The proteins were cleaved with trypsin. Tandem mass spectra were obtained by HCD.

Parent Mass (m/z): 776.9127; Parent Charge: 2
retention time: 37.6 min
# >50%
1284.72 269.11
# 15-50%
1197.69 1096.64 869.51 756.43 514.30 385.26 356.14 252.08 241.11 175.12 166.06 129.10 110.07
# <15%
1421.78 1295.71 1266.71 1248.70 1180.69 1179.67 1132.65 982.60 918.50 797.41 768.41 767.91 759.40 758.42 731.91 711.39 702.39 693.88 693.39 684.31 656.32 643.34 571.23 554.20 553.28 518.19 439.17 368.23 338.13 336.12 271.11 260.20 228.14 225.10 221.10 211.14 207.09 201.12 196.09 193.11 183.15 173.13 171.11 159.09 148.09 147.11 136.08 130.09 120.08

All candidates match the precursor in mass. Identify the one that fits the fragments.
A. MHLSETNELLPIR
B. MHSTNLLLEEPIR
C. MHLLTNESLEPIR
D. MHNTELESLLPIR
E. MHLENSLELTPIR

B, i.e. MHSTNLLLEEPIR. Compare the matched b and y ions: 6 for A, 17 for B, 7 for C, 6 for D and 6 for E.

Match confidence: near certain, 99%
What each peak is:
mz,ion
175.12,y1
385.26,y3
514.30,y4
643.34,y5
756.43,y6
869.51,y7
982.60,y8
1096.64,y9
1197.69,y10
1284.72,y11
1421.78,y12
711.39,y12++
269.11,b2
356.14,b3
571.23,b5
684.31,b6
797.41,b7
368.23,y3-NH3
1266.71,y11-H2O
702.39,y12-H2O++
338.13,b3-H2O
439.17,b4-H2O
554.20,b5-NH3
241.11,a2
656.32,a6
767.91,precursor-H2O++
768.41,precursor-NH3++
183.15,int(PI-CO)
207.09,int(HS-H2O)
211.14,int(PI)
225.10,int(HS)
228.14,int(NL)
110.07,immonium H